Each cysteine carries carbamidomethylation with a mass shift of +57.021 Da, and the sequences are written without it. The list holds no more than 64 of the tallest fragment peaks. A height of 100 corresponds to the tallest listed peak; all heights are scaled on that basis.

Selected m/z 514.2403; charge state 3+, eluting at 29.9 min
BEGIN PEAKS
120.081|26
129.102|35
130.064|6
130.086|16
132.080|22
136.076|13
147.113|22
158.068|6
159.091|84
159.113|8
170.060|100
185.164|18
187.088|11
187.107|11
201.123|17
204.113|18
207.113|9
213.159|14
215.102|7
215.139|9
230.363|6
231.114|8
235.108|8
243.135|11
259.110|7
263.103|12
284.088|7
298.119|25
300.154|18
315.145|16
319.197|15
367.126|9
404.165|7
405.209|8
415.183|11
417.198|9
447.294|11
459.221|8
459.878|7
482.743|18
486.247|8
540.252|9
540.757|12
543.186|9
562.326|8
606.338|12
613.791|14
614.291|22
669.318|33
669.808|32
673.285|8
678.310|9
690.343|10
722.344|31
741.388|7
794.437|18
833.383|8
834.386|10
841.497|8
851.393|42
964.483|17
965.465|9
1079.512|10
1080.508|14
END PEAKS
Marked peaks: Imm-F at 120.081, y1-H2O at 129.102, y1-NH3 at 130.086, y1 at 147.113, Imm-W at 159.091, y2-NH3 at 201.123, int. IE-CO at 215.139, int. FD-CO at 235.108, int. IE at 243.135, int. FD at 263.103, b2-NH3 at 298.119, b2 at 315.145, y3 at 319.197, y7-H2O(2+) at 417.198, y4 at 447.294, y8(2+) at 482.743, y9(2+) at 540.252, y9(2+) 13C at 540.757, y5 at 562.326, y10(2+) at 613.791, y10(2+) 13C at 614.291, y11-NH3(2+) at 669.318, b5-NH3 at 673.285, y6 at 722.344, y7-H2O at 833.383, y7 at 851.393, y8 at 964.483, y9 at 1079.512
Interpretation: WQFDIECDKTAK
Estimated probability: 99%
Molecular formula: C68H101N17O22S; Bonds covered: 9 of 11; From protein: Mitotic spindle assembly checkpoint protein MAD2A (MAD2L1, Q13257); Protein's organism: Homo sapiens; Measured neutral mass: 1539.699 Da; Residues whose order the peaks leave open: W1-Q2, T10-A11

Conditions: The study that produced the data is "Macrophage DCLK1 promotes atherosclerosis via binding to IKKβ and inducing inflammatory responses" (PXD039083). Species: Homo sapiens. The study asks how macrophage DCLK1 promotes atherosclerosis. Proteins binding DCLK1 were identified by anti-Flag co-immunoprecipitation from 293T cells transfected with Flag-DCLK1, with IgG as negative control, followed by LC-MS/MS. Experimental condition: strain: HEK293T; material: cell lysate immunoprecipitate; genotype: Flag-DCLK1 overexpression; extract: co-immunoprecipitation. enzyme=trypsin. The instrument was Q Exactive Plus, and the fragmentation method was HCD.